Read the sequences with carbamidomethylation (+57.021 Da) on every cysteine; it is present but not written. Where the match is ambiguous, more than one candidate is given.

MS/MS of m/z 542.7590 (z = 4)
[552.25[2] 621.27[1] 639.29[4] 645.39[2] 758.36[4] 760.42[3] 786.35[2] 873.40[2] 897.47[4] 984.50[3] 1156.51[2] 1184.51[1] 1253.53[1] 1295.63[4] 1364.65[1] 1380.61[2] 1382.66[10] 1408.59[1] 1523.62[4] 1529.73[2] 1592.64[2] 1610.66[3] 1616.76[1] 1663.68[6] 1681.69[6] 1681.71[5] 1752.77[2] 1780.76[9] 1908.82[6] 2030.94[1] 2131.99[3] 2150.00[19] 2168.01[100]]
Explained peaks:
552.25 b4
621.27 b5-H2O
639.29 b5
645.39 y6
758.36 a6
760.42 y7
786.35 b6
897.47 y8
984.50 y9
1156.51 a10
1184.51 b10
1253.53 b11-H2O
1295.63 y12
1364.65 y13-H2O
1380.61 a12
1382.66 y13
1408.59 b12
1523.62 b13
1529.73 y14
1592.64 b14-H2O
1610.66 b14
1616.76 y15
1663.68 b15-H2O
1681.69 b15
1752.77 a16
1780.76 b16
1908.82 b17
2030.94 y18
2168.01 precursor
Candidate: HREESFSSSHSHDSAVQIK, 99%
Precursor error: +1.2 ppm
Intensity explained: 87%
Cleavages seen: 13 of 18
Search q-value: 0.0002
Protein's organism: Drosophila melanogaster
Order taken from the database: R2-E4, S8-H10, I18-K19

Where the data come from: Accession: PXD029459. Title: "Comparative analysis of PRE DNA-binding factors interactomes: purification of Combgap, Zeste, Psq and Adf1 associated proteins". The specimen is from Drosophila melanogaster. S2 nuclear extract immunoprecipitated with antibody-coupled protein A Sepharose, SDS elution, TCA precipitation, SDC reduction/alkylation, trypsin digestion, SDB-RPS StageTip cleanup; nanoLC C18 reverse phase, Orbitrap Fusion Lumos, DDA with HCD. Sample details: strain: S2 cells; material: nuclear extract; extract: immunoprecipitation eluate. enzyme=trypsin. These spectra were measured on Orbitrap Fusion Lumos.